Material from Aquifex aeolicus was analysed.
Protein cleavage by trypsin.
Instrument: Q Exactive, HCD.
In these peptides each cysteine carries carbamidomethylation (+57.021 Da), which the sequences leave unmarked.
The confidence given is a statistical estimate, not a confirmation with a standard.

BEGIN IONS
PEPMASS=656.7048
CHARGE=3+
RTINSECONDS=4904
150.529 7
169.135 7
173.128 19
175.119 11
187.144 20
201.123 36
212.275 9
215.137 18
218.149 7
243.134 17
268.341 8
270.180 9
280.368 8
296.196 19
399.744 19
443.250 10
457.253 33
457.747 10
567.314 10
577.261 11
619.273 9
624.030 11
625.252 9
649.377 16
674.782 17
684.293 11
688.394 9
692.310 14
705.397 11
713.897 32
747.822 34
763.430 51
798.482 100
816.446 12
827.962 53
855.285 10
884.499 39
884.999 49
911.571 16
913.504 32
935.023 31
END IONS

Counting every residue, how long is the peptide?
It has 17 residues.

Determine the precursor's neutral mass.
Evaluating 3 × (m/z − 1.00728) gives 1967.093 Da.

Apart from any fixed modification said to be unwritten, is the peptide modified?
No, none to report.

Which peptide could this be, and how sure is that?
VTIEVEEEKIPVKEAVR
Estimated probability: 99%

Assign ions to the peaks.
| m/z | ion |
|---|---|
| 173.13 | a2 |
| 175.12 | y1 |
| 187.14 | internal TI-CO |
| 201.12 | b2 |
| 215.14 | internal TI |
| 243.13 | internal IE |
| 296.20 | b3-H2O |
| 399.74 | y7^2 |
| 443.25 | b4 |
| 649.38 | y11^2 |
| 713.90 | y12^2 |
| 763.43 | y13^2 |
| 798.48 | y7 |
| 827.96 | y14^2 |
| 884.50 | y15^2 |
| 885.00 | y15^2 iso1 |
| 911.57 | y8 |
| 935.02 | y16^2 |

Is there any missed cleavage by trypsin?
The peptide has 2, after K9 and K13.

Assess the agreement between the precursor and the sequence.
Taking 656.7052 as the calculated m/z, the error equals -0.7 ppm.

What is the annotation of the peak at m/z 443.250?
At m/z 443.250: b4, corresponding to the first 4 residues (VTIE), charge 1+.

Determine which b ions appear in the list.
b2 and b4.